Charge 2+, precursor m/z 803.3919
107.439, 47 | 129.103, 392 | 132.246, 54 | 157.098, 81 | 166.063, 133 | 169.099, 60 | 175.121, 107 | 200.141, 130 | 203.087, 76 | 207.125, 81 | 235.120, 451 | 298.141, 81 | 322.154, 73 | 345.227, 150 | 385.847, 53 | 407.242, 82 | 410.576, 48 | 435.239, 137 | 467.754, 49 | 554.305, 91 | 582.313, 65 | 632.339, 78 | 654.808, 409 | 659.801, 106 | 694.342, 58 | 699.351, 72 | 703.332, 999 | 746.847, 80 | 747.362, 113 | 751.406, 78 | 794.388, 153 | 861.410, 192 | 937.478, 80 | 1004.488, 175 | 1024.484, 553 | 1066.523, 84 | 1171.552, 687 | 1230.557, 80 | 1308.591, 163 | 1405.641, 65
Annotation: {"y1 +R": 175.121, "y3 +VA": 345.227, "y6 +ATD": 632.339, "y7 +D": 747.362, "y8 +N": 861.410, "y9 +Y": 1024.484, "y10 +F": 1171.552, "y11 +H": 1308.591, "y11++": 654.808, "y12 +P": 1405.641, "y12++": 703.332, "y13++ +S": 746.847, "b4": 435.239, "b5 +F": 582.313, "a4": 407.242, "precursor-H2O++": 794.388, "internal PH-CO": 207.125, "internal PH": 235.120, "internal SPH": 322.154}
Leading candidate: LSPHFYNDATDVAR (confidence 99%)
Molecular formula: C71H104N20O23
Mass error: +6.8 ppm
Explained intensity: 70%
Cleavages seen: 10 of 13
Protein match: Cysteine desulfurase (C3Y92_16795, A0A4P6HNI3)
Observed mass: 1604.769 Da
Order taken from the database: A9-D11, V12-A13

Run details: Sample details: material: cells; genotype: wild type; treatment: electron donor: ethanol; dose: 20 mM; medium: sulfate basal medium with cobalt and vitamin B12; time: mid-exponential phase. The proteins had been digested by trypsin. The fragmentation method was HCD, and the measurements were made on Orbitrap Exploris 480.